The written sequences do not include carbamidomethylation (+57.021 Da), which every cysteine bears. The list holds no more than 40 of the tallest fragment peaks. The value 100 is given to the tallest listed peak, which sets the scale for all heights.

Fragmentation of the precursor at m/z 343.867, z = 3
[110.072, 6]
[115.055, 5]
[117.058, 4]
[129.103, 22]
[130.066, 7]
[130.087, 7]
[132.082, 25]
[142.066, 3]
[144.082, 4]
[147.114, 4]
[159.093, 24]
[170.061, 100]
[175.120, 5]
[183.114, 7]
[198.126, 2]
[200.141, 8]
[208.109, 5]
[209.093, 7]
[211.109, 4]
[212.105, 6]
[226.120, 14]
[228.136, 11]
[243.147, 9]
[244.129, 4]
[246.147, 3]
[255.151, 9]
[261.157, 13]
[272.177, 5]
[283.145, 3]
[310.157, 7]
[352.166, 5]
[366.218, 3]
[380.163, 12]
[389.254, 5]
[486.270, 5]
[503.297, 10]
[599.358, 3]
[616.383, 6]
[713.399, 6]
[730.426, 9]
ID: WINLNKNK
Est. probability: 99%
Lower-ranked matches: nothing close
Modifications: none | Molecular formula: C47H76N14O12 | Theoretical neutral mass: 1028.5767 Da | Cleavages seen: 6 of 7 | Protein: Keratocan (KERA, O60938) | Protein's organism: Homo sapiens | Measured neutral mass: 1028.579 Da | Residues the ladder does not order: W1-I2
Annotation:
m/z 129.103: y1-H2O
m/z 130.087: y1-NH3
m/z 147.114: y1
m/z 159.093: W immonium
m/z 243.147: y2-H2O
m/z 244.129: y2-NH3
m/z 261.157: y2
m/z 272.177: a2
m/z 389.254: y3
m/z 486.270: y4-NH3
m/z 503.297: y4
m/z 599.358: y5-NH3
m/z 616.383: y5
m/z 713.399: y6-NH3
m/z 730.426: y6

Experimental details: Sampled organism(s): Homo sapiens. The protein sample was treated with trypsin for digestion. Fragmentation was done with HCD.